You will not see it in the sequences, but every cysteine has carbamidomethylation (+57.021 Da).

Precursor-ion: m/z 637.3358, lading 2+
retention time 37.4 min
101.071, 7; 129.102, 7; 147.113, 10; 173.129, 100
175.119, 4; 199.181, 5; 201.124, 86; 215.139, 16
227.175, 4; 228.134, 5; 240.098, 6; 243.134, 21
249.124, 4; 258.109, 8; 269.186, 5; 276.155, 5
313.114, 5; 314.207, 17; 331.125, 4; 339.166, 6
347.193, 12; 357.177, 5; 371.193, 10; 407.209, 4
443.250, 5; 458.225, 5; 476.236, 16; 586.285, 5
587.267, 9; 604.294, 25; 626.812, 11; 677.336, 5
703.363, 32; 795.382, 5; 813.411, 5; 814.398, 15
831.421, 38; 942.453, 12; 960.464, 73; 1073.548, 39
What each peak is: {"147.11": "y1", "276.16": "y2", "347.19": "y3", "476.24": "y4", "604.29": "y5", "703.36": "y6", "831.42": "y7", "960.46": "y8", "1073.55": "y9", "201.12": "b2", "314.21": "b3", "443.25": "b4", "129.10": "y1-18", "458.23": "y4-18", "586.29": "y5-18", "587.27": "y5-17", "813.41": "y7-18", "814.40": "y7-17", "407.21": "y7-18(2+)", "942.45": "y8-18", "173.13": "a2", "199.18": "internal LI-28", "215.14": "internal IE-28", "227.18": "internal LI", "228.13": "internal QV", "240.10": "internal EQ-18", "243.13": "internal IE", "258.11": "internal EQ", "339.17": "internal EQV-18", "357.18": "internal EQV", "371.19": "internal IEQ", "101.07": "Imm-Q"}
Top candidate: SLIEQVQEAEK
Reliability: 0.99
Modifications: none
Formula: C54H92N14O21
Monoisotopic mass: 1272.6561 Da
Error: +0.7 ppm
Explained intensity: 94%
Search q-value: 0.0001
Source protein: Fumarate reductase iron-sulfur subunit (sdhB, P73723)

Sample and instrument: In terms of species, the sample is from Synechocystis sp. PCC 6803 substr. GT-I. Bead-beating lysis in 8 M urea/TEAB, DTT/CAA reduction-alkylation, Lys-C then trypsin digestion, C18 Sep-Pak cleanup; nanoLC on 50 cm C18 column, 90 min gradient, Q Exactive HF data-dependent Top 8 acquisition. Sample details: strain: PCC 6803 substrain GT-I; material: cells; medium: BG-11; setting: turbidostat photobioreactor, artificial day-night light regime, 7% CO2. For digestion, trypsin was used. Fragmentation was carried out by HCD, with Q Exactive HF as the instrument.